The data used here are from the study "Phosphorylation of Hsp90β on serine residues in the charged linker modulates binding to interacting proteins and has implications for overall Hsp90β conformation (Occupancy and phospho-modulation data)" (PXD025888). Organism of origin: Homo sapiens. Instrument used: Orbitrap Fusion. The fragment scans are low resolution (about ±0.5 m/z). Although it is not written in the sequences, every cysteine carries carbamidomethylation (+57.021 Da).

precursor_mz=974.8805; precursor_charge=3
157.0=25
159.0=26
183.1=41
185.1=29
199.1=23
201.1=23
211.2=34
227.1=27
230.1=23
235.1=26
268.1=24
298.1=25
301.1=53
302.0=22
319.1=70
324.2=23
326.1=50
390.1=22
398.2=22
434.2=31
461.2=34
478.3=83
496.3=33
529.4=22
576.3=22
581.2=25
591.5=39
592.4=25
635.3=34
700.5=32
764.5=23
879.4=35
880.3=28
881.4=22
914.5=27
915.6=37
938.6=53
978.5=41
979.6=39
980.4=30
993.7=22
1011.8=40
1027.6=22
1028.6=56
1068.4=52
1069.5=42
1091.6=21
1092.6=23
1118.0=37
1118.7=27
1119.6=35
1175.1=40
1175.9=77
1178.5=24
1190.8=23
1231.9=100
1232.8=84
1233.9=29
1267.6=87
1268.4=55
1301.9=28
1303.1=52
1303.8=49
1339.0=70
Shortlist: no reliable match